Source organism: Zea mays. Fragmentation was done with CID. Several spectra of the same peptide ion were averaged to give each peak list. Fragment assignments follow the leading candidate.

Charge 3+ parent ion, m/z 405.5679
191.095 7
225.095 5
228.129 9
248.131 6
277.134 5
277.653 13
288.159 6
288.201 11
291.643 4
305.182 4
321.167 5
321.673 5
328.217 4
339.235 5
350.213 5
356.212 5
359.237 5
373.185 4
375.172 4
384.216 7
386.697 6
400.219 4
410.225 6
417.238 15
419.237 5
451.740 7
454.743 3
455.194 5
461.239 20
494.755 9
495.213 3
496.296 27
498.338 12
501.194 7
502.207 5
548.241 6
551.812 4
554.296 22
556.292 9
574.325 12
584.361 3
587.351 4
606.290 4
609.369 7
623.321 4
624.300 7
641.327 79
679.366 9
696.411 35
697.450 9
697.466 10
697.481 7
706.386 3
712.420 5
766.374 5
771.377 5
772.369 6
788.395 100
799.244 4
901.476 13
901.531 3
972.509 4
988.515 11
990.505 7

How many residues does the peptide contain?
Its length is 10 residues.

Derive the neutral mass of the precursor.
In daltons, 1213.682, from (m/z − 1.00728) × 3.

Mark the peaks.
internal SH at 225.095; y4²⁺ at 277.653; y2 at 288.201; y5²⁺ at 321.167; y3-NH3 at 400.219; y3 at 417.238; y8²⁺ at 494.755; internal FSHE at 501.194; y4 at 554.296; y5-H2O at 623.321; y5-NH3 at 624.300; y5 at 641.327; y6-NH3 at 771.377; y6 at 788.395; y7 at 901.476; y8 at 988.515

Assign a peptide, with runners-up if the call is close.
* ILSLFSHELR [0.99]